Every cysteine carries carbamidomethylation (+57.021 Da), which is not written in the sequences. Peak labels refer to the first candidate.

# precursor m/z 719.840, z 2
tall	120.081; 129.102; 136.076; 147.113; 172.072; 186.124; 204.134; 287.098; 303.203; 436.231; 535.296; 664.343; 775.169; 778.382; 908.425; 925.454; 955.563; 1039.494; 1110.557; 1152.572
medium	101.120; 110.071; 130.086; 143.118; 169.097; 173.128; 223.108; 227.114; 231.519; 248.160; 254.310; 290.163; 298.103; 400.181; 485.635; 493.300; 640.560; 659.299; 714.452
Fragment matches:
120.081 → imm. F
172.072 → b2
287.098 → b3
400.181 → b4
436.231 → y3
535.296 → y4
664.343 → y5
778.382 → y6
908.425 → y7-NH3
925.454 → y7
1039.494 → y8
1152.572 → y9
Assignment: NGDLNFNEVNFR, 99%
Chemical formula: C62H91N19O21
Monoisotopic mass: 1437.6637 Da
Intensity explained: 54%
From protein: Major royal jelly protein 9 (Mrjp9, A0A7M6W880)
Protein positions: 385-396
Species: Apis mellifera
Measured neutral mass: 1437.665 Da
Specificity: one end was not made by the enzyme
Order not fixed by the main ion series: N1-G2, N10-R12

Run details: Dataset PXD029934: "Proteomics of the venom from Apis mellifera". Source organism: Apis mellifera. Proteo-transcriptomic and comparative genomic study of the origin of bee venom genes across hymenopteran genomes. This dataset holds a single shotgun proteomics run of crude honeybee venom used to validate transcriptome-predicted venom proteins. Sample conditions: material: crude venom. The peptides come from proteins digested with trypsin. The peptides were measured on Q Exactive HF-X.